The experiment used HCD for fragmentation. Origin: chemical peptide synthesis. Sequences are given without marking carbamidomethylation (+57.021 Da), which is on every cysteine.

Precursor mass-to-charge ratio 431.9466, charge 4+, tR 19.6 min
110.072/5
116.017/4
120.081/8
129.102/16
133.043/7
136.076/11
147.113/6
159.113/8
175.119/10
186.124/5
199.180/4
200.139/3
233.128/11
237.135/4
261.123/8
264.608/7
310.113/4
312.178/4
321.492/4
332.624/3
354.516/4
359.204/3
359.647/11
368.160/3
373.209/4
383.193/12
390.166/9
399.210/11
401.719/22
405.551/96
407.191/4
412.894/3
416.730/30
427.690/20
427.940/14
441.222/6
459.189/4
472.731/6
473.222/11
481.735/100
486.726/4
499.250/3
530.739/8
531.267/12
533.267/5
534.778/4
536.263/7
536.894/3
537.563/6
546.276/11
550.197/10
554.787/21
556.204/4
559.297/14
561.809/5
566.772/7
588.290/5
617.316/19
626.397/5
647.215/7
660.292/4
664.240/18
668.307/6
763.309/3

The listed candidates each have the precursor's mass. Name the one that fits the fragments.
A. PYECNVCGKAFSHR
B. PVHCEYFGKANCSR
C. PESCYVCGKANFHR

Option A. Counting the matched b and y ions gives 18 for A, 1 for B and 2 for C.

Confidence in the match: 0.99
Ions assigned: 110.07 immonium H, 120.08 immonium F, 133.04 immonium C(cam), 136.08 immonium Y, 175.12 y1, 186.12 internal GK, 200.14 internal KA, 233.13 a2, 261.12 b2, 312.18 y2, 321.49 y8^3+, 354.52 y9^3+, 373.21 y6^2+, 390.17 b3, 399.21 y3, 401.72 y7^2+, 427.69 prec-17^4+, 427.94 prec-17^4+ 13C, 472.73 y8-18^2+, 473.22 y8-17^2+, 481.74 y8^2+, 531.27 y9^2+, 546.28 y4, 550.20 b4, 588.29 y10^2+, 617.32 y5, 647.22 b5-17, 664.24 b5, 668.31 y11^2+, 763.31 b6